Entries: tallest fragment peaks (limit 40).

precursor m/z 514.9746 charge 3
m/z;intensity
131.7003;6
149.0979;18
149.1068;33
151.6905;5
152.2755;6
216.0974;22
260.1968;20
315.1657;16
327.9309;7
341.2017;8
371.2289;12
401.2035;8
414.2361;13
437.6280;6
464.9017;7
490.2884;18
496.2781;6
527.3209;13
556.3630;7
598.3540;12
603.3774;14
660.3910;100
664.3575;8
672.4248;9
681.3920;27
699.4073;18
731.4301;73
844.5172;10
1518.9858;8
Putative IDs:
1. TNVVLATLAGLTELK | almost certain
Molecular formula: C69H123N17O22
Calculated monoisotopic mass: 1541.9029 Da
Precursor error: -0.6 ppm
Matched intensity: 74%
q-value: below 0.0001
Precursor neutral mass: 1541.902 Da
Residues whose order the peaks leave open: T1-N2, T12-E13, L14-K15
Peak annotations:
y2 +LK: 260.1968
y4 +TE: 490.2884
y5 +L: 603.3774
y6 +G: 660.3910
y7 +A: 731.4301
y8 +L: 844.5172
b2 +TN: 216.0974
b3 +V: 315.1657
b4 +V: 414.2361
b5 +L: 527.3209
b6 +A: 598.3540
b7 +T: 699.4073
y3-H2O: 371.2289
b7-H2O: 681.3920
int. GLTE: 401.2035

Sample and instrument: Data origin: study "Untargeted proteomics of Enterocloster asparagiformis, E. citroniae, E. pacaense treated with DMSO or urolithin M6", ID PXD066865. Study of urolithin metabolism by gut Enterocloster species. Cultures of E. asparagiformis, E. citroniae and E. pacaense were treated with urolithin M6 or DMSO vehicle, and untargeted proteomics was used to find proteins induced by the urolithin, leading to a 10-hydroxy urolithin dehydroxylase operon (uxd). Sample details: material: cell lysate; treatment: vehicle (DMSO); time: 4 h. Protease: trypsin. Instrument used: Orbitrap Fusion.